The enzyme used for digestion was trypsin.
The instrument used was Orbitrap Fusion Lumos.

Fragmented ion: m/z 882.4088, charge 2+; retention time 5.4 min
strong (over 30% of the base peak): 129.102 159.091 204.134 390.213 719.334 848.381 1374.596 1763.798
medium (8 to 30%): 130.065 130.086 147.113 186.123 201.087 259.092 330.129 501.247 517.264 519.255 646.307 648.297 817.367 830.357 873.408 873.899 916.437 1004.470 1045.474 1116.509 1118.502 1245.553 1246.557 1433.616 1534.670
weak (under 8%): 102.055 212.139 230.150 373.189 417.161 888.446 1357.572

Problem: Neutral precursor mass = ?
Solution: That works out to 1762.803 Da: (m/z − 1.00728) × 2.

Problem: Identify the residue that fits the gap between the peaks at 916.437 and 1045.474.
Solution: The two peaks differ by 129.037; this matches glutamate (E), residue mass 129.043.

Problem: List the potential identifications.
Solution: KTTGEENGVEAEEWGK
Est. probability: 0.99
Next best: none close

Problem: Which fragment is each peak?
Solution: 147.113 [y1]; 204.134 [y2]; 390.213 [y3]; 519.255 [y4]; 648.297 [y5]; 719.334 [y6]; 848.381 [y7]; 1004.470 [y9]; 1118.502 [y10]; 1433.616 [y13]; 1534.670 [y14]; 230.150 [b2]; 517.264 [b5]; 646.307 [b6]; 817.367 [b8]; 916.437 [b9]; 1045.474 [b10]; 1116.509 [b11]; 1245.553 [b12]; 1374.596 [b13]; 129.102 [y1-H2O]; 130.086 [y1-NH3]; 186.123 [y2-H2O]; 373.189 [y3-NH3]; 501.247 [y4-H2O]; 830.357 [y7-H2O]; 212.139 [b2-H2O]; 1357.572 [b13-NH3]; 888.446 [a9]; 873.408 [p-H2O^2]; 873.899 [p-NH3^2]; 1763.798 [p]; 201.087 [int(EA)]; 259.092 [int(EE)]; 330.129 [int(EAE)]; 417.161 [int(TGEE)]; 102.055 [Imm-E]; 159.091 [Imm-W]

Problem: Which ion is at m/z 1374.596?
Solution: The ion b13 accounts for m/z 1374.596: the first 13 residues (KTTGEENGVEAEE), charge 1+.

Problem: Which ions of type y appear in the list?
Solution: y1, y2, y3, y4, y5, y6, y7, y9, y10, y13 and y14.